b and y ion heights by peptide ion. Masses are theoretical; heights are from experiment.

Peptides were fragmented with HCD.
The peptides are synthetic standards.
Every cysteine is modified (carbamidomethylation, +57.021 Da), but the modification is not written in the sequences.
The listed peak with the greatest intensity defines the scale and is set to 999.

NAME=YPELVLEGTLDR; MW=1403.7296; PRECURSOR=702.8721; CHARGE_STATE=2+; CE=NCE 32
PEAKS
{175.1190, 190} "y1"
{261.1234, 260} "b2"
{290.1459, 30} "y2"
{390.1660, 350} "b3"
{403.2299, 30} "y3"
{503.2500, 160} "b4"
{504.2776, 50} "y4"
{561.2991, 420} "y5"
{602.3184, 90} "b5"
{621.3405, 330} "y11++"
{690.3417, 470} "y6"
{715.4025, 30} "b6"
{803.4258, 999} "y7"
{844.4451, 20} "b7"
{902.4942, 759} "y8"
{1015.5782, 470} "y9"
{1144.6208, 440} "y10"
{1241.6736, 100} "y11"

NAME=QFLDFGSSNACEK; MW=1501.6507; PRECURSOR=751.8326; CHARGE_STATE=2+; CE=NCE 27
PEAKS
{147.1128, 80} "y1"
{276.1343, 380} "b2"
{389.2183, 230} "b3"
{436.1860, 160} "y3"
{500.2137, 70} "y9++"
{504.2453, 90} "b4"
{507.2232, 100} "y4"
{557.7271, 20} "y10++"
{614.2692, 40} "y11++"
{621.2661, 90} "y5"
{651.3137, 50} "b5"
{687.8033, 20} "y12++"
{708.2981, 230} "y6"
{795.3301, 270} "y7"
{852.3516, 999} "y8"
{999.4200, 519} "y9"
{1114.4470, 559} "y10"
{1227.5310, 460} "y11"
{1356.5525, 10} "b12"
{1374.5995, 40} "y12"

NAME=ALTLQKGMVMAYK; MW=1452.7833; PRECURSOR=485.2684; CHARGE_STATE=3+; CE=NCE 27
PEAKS
{147.1128, 70} "y1"
{185.1284, 190} "b2"
{286.1761, 40} "b3"
{306.1647, 10} "y5++"
{310.1761, 70} "y2"
{381.2133, 60} "y3"
{464.2432, 50} "y8++"
{512.2537, 120} "y4"
{528.2725, 130} "y9++"
{584.8145, 160} "y10++"
{611.3221, 80} "y5"
{635.3383, 999} "y11++"
{691.8804, 70} "y12++"
{712.4352, 10} "b7"
{742.3626, 30} "y6"
{799.3841, 150} "y7"
{843.4757, 10} "b8"
{927.4791, 100} "y8"
{1055.5376, 40} "y9"

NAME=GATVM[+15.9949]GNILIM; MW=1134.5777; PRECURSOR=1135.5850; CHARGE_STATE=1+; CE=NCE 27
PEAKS
{476.2173, 161} "b5"
{647.2817, 269} "b7"
{760.3658, 988} "b8"
{807.4103, 107} "y7"
{873.4499, 999} "b9"
{986.5339, 655} "b10"

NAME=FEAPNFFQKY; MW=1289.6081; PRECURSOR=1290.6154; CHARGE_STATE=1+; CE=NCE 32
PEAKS
{277.1183, 380} "b2"
{310.1761, 789} "y2"
{348.1554, 519} "b3"
{438.2347, 250} "y3"
{559.2511, 310} "b5"
{585.3031, 519} "y4"
{706.3195, 999} "b6"
{732.3715, 260} "y5"
{853.3879, 300} "b7"
{943.4672, 609} "y7"
{1014.5043, 330} "y8"